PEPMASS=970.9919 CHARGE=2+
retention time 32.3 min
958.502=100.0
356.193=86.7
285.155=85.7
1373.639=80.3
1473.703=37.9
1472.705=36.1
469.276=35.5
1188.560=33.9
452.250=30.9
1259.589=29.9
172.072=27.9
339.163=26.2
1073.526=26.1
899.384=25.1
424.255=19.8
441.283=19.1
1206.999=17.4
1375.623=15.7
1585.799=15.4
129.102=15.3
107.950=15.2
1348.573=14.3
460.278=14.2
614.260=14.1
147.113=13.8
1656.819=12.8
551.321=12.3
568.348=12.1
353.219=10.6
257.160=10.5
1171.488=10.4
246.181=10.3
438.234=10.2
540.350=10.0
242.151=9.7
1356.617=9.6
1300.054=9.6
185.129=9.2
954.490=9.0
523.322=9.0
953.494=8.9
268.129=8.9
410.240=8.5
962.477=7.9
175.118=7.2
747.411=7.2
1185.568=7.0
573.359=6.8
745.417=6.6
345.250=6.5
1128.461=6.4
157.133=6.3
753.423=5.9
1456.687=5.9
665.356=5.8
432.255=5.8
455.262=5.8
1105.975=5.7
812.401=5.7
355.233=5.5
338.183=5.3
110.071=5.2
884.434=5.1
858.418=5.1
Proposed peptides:
1) NGLALVNADDPNC(pam)LDVVK: 0.90
Modifications: propionamide on C13 | Calculated monoisotopic mass: 1939.9673 Da | Intensity explained: 78% | Bonds covered: 15 of 17 | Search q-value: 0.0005 | Order not fixed by the main ion series: N1-G2, P11-N12
Matched peaks: y8+ at 958.502, b4+ at 356.193, b3+ at 285.155, y12+ at 1373.639, y13+ iso1 at 1473.703, y13+ at 1472.705, b5+ at 469.276, y10+ at 1188.560, b5-NH3+ at 452.250, y11+ at 1259.589, b2+ at 172.072, b4-NH3+ at 339.163, y9+ at 1073.526, a5+ at 441.283, y14+ at 1585.799, y1-H2O+ at 129.102, y4+ at 460.278, int(PNC(pam)LD) at 614.260, y1+ at 147.113, y15+ at 1656.819, b6-NH3+ at 551.321, b6+ at 568.348, a3+ at 257.160, y2+ at 246.181, a6+ at 540.350, int(GLA) at 242.151, y12-NH3+ at 1356.617, int(LA) at 185.129, b3-NH3+ at 268.129, parent-NH3++ at 962.477, y6+ at 747.411, y5+ at 573.359, y3+ at 345.250, int(LA-CO) at 157.133, b8+ at 753.423, b7-NH3+ at 665.356, int(GLAL) at 355.233, b4-H2O+ at 338.183

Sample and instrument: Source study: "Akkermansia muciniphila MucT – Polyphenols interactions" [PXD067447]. Source organism: Akkermansia muciniphila ATCC BAA-835. Sample conditions: strain: MucT (ATCC BAA-835); material: cells; medium: basal medium; treatment: vehicle control; time: 21 h. Cleavage enzyme: trypsin. Setup: Orbitrap Exploris 480, HCD.